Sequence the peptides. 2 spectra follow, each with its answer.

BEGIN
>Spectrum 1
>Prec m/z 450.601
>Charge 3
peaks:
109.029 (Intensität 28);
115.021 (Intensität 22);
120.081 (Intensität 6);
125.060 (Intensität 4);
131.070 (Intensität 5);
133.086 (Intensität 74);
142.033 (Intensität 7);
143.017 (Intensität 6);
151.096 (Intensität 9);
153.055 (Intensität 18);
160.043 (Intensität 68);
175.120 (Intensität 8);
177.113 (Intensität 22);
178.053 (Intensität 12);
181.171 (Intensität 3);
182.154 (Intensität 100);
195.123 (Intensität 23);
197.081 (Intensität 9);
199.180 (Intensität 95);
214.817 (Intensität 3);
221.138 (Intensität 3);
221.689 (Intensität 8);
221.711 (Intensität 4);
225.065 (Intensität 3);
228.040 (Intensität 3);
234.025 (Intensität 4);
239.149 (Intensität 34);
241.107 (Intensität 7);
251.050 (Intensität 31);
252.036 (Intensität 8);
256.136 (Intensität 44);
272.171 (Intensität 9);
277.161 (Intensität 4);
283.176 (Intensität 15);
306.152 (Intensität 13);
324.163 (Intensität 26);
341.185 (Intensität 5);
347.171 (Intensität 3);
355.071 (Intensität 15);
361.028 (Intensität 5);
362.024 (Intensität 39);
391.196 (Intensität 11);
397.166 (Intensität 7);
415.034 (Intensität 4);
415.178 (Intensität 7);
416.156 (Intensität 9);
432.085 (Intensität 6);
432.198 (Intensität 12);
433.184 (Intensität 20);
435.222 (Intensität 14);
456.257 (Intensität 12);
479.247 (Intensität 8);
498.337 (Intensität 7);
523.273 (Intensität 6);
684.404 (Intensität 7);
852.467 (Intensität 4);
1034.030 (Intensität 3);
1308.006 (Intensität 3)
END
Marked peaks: 456.257 b4+, 272.171 y2+, 175.120 y1+, 684.404 y6+, 498.337 y4+, 277.161 b5++, 852.467 b8+
Top candidate: ADRLPLGELLPR
Estimated confidence: 90%
Formula: C60H104N18O17; Order taken from the database: A1-L4, G7-E8

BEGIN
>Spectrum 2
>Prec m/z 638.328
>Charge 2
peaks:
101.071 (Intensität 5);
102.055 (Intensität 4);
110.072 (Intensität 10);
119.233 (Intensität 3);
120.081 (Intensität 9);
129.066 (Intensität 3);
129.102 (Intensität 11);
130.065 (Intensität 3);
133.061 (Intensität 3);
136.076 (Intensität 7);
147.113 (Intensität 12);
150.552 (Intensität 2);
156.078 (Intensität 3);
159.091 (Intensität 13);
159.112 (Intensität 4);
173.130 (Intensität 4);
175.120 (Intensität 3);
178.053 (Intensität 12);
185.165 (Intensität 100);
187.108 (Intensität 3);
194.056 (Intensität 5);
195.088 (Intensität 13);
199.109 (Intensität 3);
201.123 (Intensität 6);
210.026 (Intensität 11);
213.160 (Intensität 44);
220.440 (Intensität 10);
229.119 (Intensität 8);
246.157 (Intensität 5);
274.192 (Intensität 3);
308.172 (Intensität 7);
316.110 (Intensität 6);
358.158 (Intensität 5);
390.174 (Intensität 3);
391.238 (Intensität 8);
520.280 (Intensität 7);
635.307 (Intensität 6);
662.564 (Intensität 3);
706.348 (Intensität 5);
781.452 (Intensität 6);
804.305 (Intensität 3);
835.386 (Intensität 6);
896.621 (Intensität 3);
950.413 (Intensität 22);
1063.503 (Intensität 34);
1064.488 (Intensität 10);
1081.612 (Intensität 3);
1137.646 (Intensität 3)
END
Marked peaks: 185.165 a2+, 213.160 b2+, 1063.503 y9+, 950.413 y8+, 147.113 y1+, 129.102 y1-H2O+, 391.238 y3+, 229.119 internal LD, 520.280 y4+, 635.307 y5+, 835.386 y7+, 201.123 internal LD-CO, 706.348 y6+, 102.055 E immonium
Top candidate: LVLDEADEMLK
Estimated confidence: 99%
Formula: C55H94N12O20S; Order taken from the database: L1-V2, M9-L10

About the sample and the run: The digestion used trypsin. For these measurements the instrument was Orbitrap Fusion. The peak lists were processed by MaxQuant, which moves fragments of known charge to their 1+ m/z.